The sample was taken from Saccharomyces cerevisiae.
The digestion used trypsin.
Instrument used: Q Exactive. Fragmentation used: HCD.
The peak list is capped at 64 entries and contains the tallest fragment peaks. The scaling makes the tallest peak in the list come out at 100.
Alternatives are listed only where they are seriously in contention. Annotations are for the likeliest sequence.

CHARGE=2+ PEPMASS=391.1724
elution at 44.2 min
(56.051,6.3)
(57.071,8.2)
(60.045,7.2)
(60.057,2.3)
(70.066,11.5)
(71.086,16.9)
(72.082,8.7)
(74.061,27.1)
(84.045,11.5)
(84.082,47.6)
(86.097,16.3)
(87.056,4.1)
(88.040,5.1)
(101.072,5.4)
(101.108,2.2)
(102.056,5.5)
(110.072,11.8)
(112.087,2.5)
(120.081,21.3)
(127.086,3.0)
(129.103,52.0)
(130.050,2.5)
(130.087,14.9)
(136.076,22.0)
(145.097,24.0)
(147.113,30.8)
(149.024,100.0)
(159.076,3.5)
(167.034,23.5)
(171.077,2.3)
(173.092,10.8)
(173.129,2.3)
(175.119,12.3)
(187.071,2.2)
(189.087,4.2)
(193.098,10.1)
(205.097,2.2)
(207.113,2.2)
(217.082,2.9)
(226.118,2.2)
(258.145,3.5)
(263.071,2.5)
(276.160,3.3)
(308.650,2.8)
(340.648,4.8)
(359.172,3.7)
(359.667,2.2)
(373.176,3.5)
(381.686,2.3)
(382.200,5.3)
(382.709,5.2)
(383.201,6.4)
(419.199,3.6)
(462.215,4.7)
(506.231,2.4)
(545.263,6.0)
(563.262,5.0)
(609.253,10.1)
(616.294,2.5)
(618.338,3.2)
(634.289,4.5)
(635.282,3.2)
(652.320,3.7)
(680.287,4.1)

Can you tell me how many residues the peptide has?
7 amino acid residues.

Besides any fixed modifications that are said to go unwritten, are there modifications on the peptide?
Yes, it is modified: oxidation on M3.

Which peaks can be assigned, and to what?
- 147.113: y1
- 276.160: y2
- 462.215: y4
- 609.253: y5
- 680.287: y6
- 340.648: y6 2+
- 173.092: b2
- 129.103: y1-H2O
- 130.087: y1-NH3
- 258.145: y2-H2O
- 616.294: y6-CH4SO
- 308.650: y6-CH4SO 2+
- 74.061: a1
- 145.097: a2
- 359.172: p-CH4SO 2+
- 84.045: immonium E-H2O
- 84.082: immonium K-NH3
- 88.040: immonium D
- 101.108: immonium K
- 102.056: immonium E

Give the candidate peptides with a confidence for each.
TAM[+15.9949]DAEK
Assignment confidence: firm